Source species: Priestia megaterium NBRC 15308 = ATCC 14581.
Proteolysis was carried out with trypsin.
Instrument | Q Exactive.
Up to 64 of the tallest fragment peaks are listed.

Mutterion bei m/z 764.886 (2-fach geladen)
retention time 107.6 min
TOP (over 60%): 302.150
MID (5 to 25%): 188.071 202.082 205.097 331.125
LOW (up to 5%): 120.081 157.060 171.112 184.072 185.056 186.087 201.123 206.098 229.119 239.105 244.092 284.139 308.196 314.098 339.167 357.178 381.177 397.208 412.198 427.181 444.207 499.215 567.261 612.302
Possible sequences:
  SNELASVLDLGQPW	0.90
Modifications: none; Molecular formula: C68H105N17O23; Intensity explained: 87%; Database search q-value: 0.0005; Protein: Thioesterase superfamily protein (BG04_3105, A0A0B6ARB4); Protein's organism: Priestia megaterium; Neutral mass: 1527.757 Da; Order taken from the database: S1-N2, A5-Q12
Peak labels:
m/z 171.112: internal LG
m/z 184.072: b(2)-H2O
m/z 185.056: b(2)-NH3
m/z 186.087: internal GQ
m/z 201.123: internal LD-CO
m/z 202.082: b(2)
m/z 205.097: y(1)
m/z 206.098: y(1) isotope
m/z 229.119: internal LD
m/z 244.092: internal NE
m/z 284.139: y(2)-H2O
m/z 302.150: y(2)
m/z 314.098: b(3)-NH3
m/z 331.125: b(3)
m/z 339.167: internal NEL-H2O
m/z 357.178: internal NEL
m/z 412.198: y(3)-H2O
m/z 427.181: b(4)-NH3
m/z 444.207: b(4)